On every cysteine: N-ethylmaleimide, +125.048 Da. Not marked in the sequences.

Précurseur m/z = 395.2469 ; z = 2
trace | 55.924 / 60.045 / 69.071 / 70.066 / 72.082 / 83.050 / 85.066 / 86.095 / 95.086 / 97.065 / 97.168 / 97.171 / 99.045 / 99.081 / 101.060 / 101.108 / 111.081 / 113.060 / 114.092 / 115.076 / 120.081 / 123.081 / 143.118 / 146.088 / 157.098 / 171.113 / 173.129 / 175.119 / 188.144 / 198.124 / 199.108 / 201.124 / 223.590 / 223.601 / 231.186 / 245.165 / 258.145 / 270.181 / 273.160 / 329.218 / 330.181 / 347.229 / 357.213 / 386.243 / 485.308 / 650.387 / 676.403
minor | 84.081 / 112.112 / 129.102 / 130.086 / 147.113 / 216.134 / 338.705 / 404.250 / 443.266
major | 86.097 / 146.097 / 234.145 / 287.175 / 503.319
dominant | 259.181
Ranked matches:
#1 (+26)-IFVGLSK (prob. 0.85)
#2 other (prob. 0.15)
Calculated monoisotopic mass: 788.4796 Da
Error: -0.5 ppm
From protein: Chromatin-remodeling complex ATPase chain Iswi (Iswi, Q24368)
Residues: 360-366
Species: Drosophila melanogaster
Stretches of unproven order: none
Interpreted peaks: 60.045 immonium S | 72.082 immonium V | 84.081 immonium K-NH3 | 86.097 immonium L/I | 101.108 immonium K | 112.112 a1+ | 120.081 immonium F | 129.102 y1-H2O+ | 130.086 y1-NH3+ | 143.118 int GL-CO | 147.113 y1+ | 157.098 int VG | 171.113 int GL | 173.129 int LS-CO | 201.124 int LS | 216.134 y2-H2O+ | 234.145 y2+ | 258.145 int GLS | 259.181 a2+ | 270.181 int VGL | 287.175 b2+ | 329.218 y3-H2O+ | 347.229 y3+ | 357.213 int VGLS | 386.243 b3+ | 404.250 y4+ | 443.266 b4+ | 485.308 y5-H2O+ | 503.319 y5+ | 650.387 y6+

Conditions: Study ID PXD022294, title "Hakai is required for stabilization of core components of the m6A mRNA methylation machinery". Sample species: Drosophila melanogaster. Sample details: strain: S2R+; material: cells; genotype: control knockdown (lacZ dsRNA). Enzyme: trypsin. These are HCD spectra acquired on Q Exactive Plus.